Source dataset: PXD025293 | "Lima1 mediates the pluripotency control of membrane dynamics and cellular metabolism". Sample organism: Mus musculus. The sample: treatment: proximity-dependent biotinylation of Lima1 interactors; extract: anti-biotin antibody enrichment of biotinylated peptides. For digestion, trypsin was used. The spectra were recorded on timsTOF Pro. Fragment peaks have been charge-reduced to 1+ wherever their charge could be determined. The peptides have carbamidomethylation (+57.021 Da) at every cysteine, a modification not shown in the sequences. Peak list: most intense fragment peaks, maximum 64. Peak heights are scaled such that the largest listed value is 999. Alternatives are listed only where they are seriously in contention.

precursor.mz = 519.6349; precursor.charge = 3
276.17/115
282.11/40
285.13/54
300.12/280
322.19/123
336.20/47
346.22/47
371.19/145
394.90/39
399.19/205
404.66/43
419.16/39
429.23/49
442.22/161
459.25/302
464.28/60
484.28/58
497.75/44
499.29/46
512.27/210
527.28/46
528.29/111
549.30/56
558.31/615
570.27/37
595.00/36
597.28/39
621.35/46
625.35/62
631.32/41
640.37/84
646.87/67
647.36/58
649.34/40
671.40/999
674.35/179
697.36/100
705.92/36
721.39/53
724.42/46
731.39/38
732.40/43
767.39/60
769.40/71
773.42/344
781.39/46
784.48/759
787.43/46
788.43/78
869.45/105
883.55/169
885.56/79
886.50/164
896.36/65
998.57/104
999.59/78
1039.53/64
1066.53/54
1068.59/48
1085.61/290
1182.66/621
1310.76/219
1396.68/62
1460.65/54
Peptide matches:
- VFKPSDVLLVHFR, secure
Modified residues: none
Chemical formula: C75H117N19O17
Calculated mass: 1555.8875 Da
Cleavages seen: 10 of 12
Species: Mus musculus
Neutral mass: 1555.883 Da
Termini: one end was not made by the enzyme
Assignments: 276.17 (internal FK), 282.11 (internal PSD-H2O), 300.12 (internal PSD), 322.19 (y2), 336.20 (y5++), 399.19 (internal PSDV), 442.22 (y3-NH3), 459.25 (y3), 512.27 (internal PSDVL), 558.31 (y4), 625.35 (internal PSDVLL), 646.87 (y11-H2O++), 647.36 (y11-NH3++), 671.40 (y5), 674.35 (b6), 773.42 (b7), 784.48 (y6), 883.55 (y7), 886.50 (b8), 998.57 (y8), 999.59 (b9), 1085.61 (y9), 1182.66 (y10), 1310.76 (y11)